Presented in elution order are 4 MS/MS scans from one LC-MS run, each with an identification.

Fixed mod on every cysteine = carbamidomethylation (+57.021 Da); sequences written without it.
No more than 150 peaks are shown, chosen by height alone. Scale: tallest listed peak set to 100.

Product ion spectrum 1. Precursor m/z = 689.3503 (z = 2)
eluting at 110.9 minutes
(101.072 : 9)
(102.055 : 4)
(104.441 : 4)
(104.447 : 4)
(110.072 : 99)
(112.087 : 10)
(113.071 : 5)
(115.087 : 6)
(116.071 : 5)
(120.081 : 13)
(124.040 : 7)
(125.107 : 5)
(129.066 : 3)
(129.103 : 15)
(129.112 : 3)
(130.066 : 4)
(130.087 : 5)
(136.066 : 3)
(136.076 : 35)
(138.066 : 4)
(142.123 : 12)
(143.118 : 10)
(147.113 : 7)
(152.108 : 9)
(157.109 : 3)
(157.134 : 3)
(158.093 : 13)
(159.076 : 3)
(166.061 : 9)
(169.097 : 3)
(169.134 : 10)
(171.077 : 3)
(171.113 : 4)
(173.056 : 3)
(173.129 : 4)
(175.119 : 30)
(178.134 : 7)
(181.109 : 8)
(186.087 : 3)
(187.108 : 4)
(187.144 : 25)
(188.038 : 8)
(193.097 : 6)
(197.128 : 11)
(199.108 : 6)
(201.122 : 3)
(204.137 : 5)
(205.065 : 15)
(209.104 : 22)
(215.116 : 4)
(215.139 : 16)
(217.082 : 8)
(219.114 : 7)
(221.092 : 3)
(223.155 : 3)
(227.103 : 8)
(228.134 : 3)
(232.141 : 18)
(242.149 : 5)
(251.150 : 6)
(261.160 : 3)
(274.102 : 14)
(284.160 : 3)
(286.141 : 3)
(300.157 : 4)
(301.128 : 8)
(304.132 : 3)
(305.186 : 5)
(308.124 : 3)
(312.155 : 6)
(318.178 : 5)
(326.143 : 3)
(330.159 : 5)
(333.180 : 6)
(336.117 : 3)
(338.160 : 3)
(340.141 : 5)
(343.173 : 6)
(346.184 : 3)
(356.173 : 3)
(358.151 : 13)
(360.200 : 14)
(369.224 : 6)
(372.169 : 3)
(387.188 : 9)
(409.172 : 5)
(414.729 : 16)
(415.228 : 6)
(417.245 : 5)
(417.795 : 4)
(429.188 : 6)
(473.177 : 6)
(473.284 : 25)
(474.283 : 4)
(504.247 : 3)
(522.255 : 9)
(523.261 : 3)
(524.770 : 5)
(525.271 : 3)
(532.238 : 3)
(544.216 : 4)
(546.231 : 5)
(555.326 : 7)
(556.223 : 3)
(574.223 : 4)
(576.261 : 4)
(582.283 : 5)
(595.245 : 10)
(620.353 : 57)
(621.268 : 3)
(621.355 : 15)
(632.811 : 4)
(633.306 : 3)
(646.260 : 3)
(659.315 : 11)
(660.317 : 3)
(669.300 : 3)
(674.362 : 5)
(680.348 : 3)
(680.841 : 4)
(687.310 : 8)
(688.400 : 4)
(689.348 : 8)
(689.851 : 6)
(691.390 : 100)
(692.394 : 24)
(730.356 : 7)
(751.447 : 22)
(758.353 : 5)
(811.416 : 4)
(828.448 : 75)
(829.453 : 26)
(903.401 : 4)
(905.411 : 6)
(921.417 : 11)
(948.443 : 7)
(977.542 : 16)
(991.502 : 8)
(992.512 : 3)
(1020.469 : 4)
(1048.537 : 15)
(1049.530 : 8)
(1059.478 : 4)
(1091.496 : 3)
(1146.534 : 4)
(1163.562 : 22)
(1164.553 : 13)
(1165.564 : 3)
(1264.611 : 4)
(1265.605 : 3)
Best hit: LTDGYHAFLQGR (confidence 99%)
Elemental formula: C62H92N18O18
Intensity explained: 67%
Backbone bonds with an ion: 11 of 11
Source protein: Carbonic anhydrase (cah_1, A0ABR4RKQ0)
Protein's organism: Bordetella bronchiseptica
Residues whose order the peaks leave open: none
Assigned peaks: imm Q = 101.072 | imm H = 110.072 | imm R-17 = 112.087 | imm F = 120.081 | imm Y = 136.076 | y1-18 = 157.109 | y1-17 = 158.093 | int. DG = 173.056 | y1 = 175.119 | int. HA-28 = 181.109 | int. QG = 186.087 | a2 = 187.144 | int. GY-28 = 193.097 | b2-18 = 197.128 | int. HA = 209.104 | y2-17 = 215.116 | b2 = 215.139 | int. TD = 217.082 | int. AF = 219.114 | int. GY = 221.092 | y2 = 232.141 | int. LQ = 242.149 | int. FL = 261.160 | int. TDG = 274.102 | int. YH = 301.128 | b3-18 = 312.155 | int. DGY = 336.117 | y3-17 = 343.173 | int. HAF = 356.173 | int. GYH = 358.151 | y3 = 360.200 | int. YHA = 372.169 | b4 = 387.188 | y7(2+) = 414.729 | y7(2+) M+1 = 415.228 | int. GYHA = 429.188 | int. DGYH = 473.177 | y4 = 473.284 | y9(2+) = 524.770 | y9(2+) M+1 = 525.271 | b5-18 = 532.238 | y10(2+) = 582.283 | y5 = 620.353 | y5 M+1 = 621.355 | y11(2+) = 632.811 | a6 = 659.315 | a6 M+1 = 660.317 | b6-18 = 669.300 | y6-17 = 674.362 | p-18(2+) = 680.348 | p-17(2+) = 680.841 | b6 = 687.310 | p(2+) = 689.348 | p(2+) M+1 = 689.851 | y6 = 691.390 | y6 M+1 = 692.394 | a7 = 730.356 | b7 = 758.353 | y7-17 = 811.416 | y7 = 828.448 | y7 M+1 = 829.453 | b8 = 905.411 | y9 = 1048.537 | y10-17 = 1146.534 | y10 = 1163.562 | y11 = 1264.611 | y11 M+1 = 1265.605
Likely co-fragmented peptide: AAGEHEPASAVAPEPVSVPPR, 3+, precursor 690.02. Ions: y3 = 369.224 | y5 = 555.326 | b6 = 595.245 | y7 = 751.447 | y9 = 977.542

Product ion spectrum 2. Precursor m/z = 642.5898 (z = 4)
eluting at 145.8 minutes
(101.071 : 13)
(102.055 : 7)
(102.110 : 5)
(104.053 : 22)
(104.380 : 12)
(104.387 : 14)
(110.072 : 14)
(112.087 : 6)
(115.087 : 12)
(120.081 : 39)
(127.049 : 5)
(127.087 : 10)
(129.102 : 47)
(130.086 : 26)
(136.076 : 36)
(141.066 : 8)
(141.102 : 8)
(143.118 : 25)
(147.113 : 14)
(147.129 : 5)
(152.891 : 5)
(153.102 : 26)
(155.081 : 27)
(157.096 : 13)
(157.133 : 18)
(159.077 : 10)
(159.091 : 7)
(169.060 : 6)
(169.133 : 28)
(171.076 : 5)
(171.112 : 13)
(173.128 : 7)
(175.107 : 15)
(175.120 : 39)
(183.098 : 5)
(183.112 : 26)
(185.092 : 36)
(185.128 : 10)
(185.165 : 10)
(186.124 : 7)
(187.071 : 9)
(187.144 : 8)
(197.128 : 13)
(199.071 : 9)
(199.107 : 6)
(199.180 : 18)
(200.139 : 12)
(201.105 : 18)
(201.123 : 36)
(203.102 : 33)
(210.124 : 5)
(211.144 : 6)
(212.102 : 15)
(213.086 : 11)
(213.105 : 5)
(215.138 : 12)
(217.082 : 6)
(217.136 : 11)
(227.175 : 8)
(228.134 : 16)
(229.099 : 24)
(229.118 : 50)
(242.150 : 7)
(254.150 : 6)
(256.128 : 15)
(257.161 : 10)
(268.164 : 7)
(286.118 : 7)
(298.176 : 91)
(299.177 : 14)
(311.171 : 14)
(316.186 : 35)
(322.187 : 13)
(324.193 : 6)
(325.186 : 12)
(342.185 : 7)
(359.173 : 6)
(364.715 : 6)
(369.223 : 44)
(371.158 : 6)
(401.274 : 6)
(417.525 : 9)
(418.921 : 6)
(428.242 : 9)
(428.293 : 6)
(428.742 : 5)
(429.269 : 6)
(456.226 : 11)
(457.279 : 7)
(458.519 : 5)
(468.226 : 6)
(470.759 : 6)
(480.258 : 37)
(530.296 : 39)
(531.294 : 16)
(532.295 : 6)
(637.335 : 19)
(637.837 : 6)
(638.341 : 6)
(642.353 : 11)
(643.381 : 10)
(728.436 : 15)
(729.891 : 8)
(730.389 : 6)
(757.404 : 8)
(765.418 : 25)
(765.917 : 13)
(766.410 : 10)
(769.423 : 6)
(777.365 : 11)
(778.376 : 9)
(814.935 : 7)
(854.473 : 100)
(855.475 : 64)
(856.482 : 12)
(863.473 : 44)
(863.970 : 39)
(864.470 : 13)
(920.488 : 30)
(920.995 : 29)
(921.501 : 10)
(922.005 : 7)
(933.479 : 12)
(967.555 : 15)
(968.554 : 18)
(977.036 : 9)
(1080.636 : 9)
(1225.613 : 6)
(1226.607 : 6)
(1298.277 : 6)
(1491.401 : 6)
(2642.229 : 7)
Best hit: IDTGPMINPVAGKPSRPIAGDASFR (confidence 99%)
Elemental formula: C112H183N33O34S
Intensity explained: 35%
Backbone bonds with an ion: 11 of 24
Source protein: PF05899 family protein (L490_0934, A0ABR4RG65)
Protein's organism: Bordetella bronchiseptica
Residues whose order the peaks leave open: I1-D2, T3-M6, P9-V10, G12-K13, P14-R16, P17-D21, A22-S23
Assigned peaks: imm M = 104.053 | imm R-17 = 112.087 | imm F = 120.081 | y1 = 175.120 | a2 = 201.123 | int. VAG = 228.134 | b2 = 229.118 | int. IAG = 242.150 | int. TGP = 256.128 | int. AGK = 257.161 | int. PVA = 268.164 | int. NPV = 311.171 | y2 = 322.187 | int. INP = 325.186 | int. PMI = 342.185 | int. MIN = 359.173 | int. DTGP = 371.158 | int. PMIN = 456.226 | y4 = 480.258 | y12(2+) = 637.335 | y12(2+) M+1 = 637.837 | y12(2+) M+2 = 638.341 | y14(2+) = 729.891 | y14(2+) M+1 = 730.389 | y15(2+) = 765.418 | y15(2+) M+1 = 765.917 | y17-18(2+) = 854.473 | y17(2+) = 863.473 | y17(2+) M+1 = 863.970 | y17(2+) M+2 = 864.470 | y18(2+) = 920.488 | y18(2+) M+1 = 920.995 | y18(2+) M+2 = 921.501 | y18(2+) M+3 = 922.005 | y9 = 933.479 | y19(2+) = 977.036
Likely co-fragmented peptide: TTILPNLPTGQK, 2+, precursor 641.87. Ions: y1 = 147.113 | b2 = 203.102 | b3 = 316.186 | b4 = 429.269 | y5 = 530.296 | y6 = 643.381 | y9 = 967.555 | y10 = 1080.636

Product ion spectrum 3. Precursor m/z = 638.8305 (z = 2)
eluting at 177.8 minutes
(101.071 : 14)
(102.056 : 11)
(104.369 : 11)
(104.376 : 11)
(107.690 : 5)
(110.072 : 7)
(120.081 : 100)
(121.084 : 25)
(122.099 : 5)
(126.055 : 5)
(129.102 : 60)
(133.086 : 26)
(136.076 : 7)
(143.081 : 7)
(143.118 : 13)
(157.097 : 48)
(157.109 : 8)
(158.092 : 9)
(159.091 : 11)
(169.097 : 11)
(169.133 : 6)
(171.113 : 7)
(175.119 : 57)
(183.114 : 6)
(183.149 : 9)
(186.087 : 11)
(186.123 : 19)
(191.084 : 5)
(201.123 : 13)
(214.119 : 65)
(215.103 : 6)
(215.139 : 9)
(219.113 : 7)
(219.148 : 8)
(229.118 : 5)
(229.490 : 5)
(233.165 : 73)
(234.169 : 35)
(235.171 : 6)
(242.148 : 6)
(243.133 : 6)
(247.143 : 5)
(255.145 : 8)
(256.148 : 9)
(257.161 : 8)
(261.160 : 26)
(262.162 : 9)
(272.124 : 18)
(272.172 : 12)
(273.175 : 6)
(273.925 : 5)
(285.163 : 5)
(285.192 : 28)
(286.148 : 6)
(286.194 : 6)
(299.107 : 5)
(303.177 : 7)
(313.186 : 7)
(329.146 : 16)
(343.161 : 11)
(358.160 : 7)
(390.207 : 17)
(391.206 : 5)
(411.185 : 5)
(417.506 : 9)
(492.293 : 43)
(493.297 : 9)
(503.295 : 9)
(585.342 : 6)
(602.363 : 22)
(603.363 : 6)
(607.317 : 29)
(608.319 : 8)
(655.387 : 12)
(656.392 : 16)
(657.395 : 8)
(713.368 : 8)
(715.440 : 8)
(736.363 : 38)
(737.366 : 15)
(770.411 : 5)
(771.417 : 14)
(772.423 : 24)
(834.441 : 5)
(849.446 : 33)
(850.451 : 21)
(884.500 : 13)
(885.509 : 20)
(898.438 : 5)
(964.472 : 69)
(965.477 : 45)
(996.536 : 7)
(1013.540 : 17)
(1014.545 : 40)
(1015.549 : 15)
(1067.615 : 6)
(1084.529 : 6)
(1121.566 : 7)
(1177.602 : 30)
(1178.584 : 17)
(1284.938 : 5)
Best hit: VGGVDLEDAFVR (confidence 99%)
Elemental formula: C56H89N15O19
Intensity explained: 53%
Backbone bonds with an ion: 8 of 11
Source protein: ABC transporter, ATP-binding protein (L490_4672, A0ABR4RK33)
Protein's organism: Bordetella bronchiseptica
Residues whose order the peaks leave open: V1-G2, A9-V11
Assigned peaks: imm E = 102.056 | imm F = 120.081 | imm F M+1 = 121.084 | a2 = 129.102 | b2 = 157.097 | y1-18 = 157.109 | y1-17 = 158.092 | y1 = 175.119 | a3 = 186.123 | int. DL-28 = 201.123 | b3 = 214.119 | int. VD = 215.103 | int. LE-28 = 215.139 | int. AF = 219.113 | int. FV-28 = 219.148 | int. DL = 229.118 | int. LE = 243.133 | int. FV = 247.143 | y2-17 = 257.161 | int. GVD = 272.124 | a4 = 285.192 | a4 M+1 = 286.194 | b4 = 313.186 | int. GGVD = 329.146 | int. DLE = 358.160 | y4 = 492.293 | y4 M+1 = 493.297 | y5 = 607.317 | y5 M+1 = 608.319 | y6 = 736.363 | y6 M+1 = 737.366 | y7 = 849.446 | y7 M+1 = 850.451 | y8 = 964.472 | y8 M+1 = 965.477 | b11-18 = 1084.529

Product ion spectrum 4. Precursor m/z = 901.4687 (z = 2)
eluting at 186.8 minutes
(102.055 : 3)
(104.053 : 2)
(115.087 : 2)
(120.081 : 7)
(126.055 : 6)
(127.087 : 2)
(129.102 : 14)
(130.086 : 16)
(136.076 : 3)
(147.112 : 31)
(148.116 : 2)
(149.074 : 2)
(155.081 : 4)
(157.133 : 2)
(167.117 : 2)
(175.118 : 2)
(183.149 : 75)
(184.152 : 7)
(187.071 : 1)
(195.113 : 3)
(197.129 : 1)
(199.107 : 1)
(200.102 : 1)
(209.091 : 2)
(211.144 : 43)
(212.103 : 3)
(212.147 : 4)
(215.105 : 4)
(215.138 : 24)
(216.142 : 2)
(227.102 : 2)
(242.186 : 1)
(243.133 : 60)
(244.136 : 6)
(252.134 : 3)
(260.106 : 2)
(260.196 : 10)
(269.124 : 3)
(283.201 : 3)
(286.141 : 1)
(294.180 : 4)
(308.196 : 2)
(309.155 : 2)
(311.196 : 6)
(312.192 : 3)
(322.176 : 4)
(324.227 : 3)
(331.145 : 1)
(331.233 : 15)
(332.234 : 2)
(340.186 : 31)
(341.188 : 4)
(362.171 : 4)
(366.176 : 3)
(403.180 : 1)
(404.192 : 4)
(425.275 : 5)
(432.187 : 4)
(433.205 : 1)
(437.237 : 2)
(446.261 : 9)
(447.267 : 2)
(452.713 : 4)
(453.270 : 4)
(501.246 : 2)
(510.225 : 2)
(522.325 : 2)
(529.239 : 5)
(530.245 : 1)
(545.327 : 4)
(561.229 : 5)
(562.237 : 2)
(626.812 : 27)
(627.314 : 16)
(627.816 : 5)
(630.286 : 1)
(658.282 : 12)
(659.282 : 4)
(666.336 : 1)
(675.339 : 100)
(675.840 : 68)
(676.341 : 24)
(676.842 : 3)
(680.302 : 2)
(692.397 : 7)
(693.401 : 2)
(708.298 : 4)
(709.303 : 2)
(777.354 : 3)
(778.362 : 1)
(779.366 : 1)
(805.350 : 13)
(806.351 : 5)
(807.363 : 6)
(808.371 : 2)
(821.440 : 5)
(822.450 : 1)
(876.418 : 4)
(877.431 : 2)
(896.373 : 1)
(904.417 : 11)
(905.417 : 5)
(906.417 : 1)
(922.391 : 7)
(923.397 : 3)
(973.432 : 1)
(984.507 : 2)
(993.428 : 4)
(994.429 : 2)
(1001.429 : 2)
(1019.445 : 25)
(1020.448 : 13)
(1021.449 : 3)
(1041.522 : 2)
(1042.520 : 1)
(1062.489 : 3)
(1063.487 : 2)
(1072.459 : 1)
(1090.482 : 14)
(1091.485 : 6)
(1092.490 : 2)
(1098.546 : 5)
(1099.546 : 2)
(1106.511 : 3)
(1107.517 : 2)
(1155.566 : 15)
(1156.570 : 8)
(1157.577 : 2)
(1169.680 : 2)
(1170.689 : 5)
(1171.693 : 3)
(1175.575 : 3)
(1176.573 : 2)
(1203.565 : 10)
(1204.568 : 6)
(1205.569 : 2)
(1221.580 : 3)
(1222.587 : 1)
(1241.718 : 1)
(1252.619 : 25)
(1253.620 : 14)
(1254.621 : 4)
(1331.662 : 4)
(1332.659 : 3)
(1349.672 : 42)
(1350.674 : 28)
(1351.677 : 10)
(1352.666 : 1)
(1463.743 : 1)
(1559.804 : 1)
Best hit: LEPLPPGGGYEFVDAIK (confidence 99%)
Elemental formula: C85H128N18O25
Intensity explained: 76%
Backbone bonds with an ion: 15 of 16
Source protein: Elongation factor G 1 (fusA1, Q7WRC7)
Protein's organism: Bordetella bronchiseptica
Residues whose order the peaks leave open: L1-E2
Assigned peaks: imm E = 102.055 | imm F = 120.081 | int. PG-28 = 127.087 | y1-18 = 129.102 | y1-17 = 130.086 | imm Y = 136.076 | y1 = 147.112 | y1 M+1 = 148.116 | int. PG = 155.081 | int. PP-28 = 167.117 | int. PL-28 = 183.149 | int. PL-28 M+1 = 184.152 | int. DA = 187.071 | int. PP = 195.113 | int. EP-28 = 199.107 | int. EP-18 = 209.091 | int. PL = 211.144 | int. PGG = 212.103 | int. PL M+1 = 212.147 | a2 = 215.138 | a2 M+1 = 216.142 | int. EP = 227.102 | y2-18 = 242.186 | b2 = 243.133 | b2 M+1 = 244.136 | int. PPG = 252.134 | y2 = 260.196 | int. PGGG = 269.124 | int. VDA = 286.141 | int. PLP = 308.196 | int. PPGG = 309.155 | a3 = 312.192 | b3-18 = 322.176 | y3 = 331.233 | y3 M+1 = 332.234 | b3 = 340.186 | b3 M+1 = 341.188 | int. FVD = 362.171 | int. PPGGG = 366.176 | a4 = 425.275 | int. PGGGY = 432.187 | int. FVDA = 433.205 | int. EPLP = 437.237 | y4 = 446.261 | y4 M+1 = 447.267 | b4 = 453.270 | int. PPGGGY = 529.239 | int. PPGGGY M+1 = 530.245 | y5 = 545.327 | int. PGGGYE = 561.229 | int. PGGGYE M+1 = 562.237 | y12(2+) = 626.812 | y12(2+) M+1 = 627.314 | y12(2+) M+2 = 627.816 | y13-18(2+) = 666.336 | y13(2+) = 675.339 | y13(2+) M+1 = 675.840 | y13(2+) M+2 = 676.341 | y13(2+) M+3 = 676.842 | y6 = 692.397 | y6 M+1 = 693.401 | y7 = 821.440 | y7 M+1 = 822.450 | y8 = 984.507 | y9 = 1041.522 | y9 M+1 = 1042.520 | y10 = 1098.546 | y10 M+1 = 1099.546 | y11 = 1155.566 | y11 M+1 = 1156.570 | y11 M+2 = 1157.577 | y12 = 1252.619 | y12 M+1 = 1253.620 | y12 M+2 = 1254.621 | y13-18 = 1331.662 | y13-18 M+1 = 1332.659 | y13 = 1349.672 | y13 M+1 = 1350.674 | y13 M+2 = 1351.677 | y15 = 1559.804

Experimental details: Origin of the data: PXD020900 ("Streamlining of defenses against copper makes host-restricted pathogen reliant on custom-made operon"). The sample derives from Bordetella bronchiseptica. The study examines how Bordetella species cope with copper excess. Bacteria grown in Stainer-Scholte medium with or without 2 mM CuSO4 were analysed by shotgun proteomics of soluble and insoluble fractions to find copper-induced proteins. Recorded for this sample: material: cells; medium: Stainer-Scholte medium. Protease: trypsin. Acquisition was done on Q Exactive.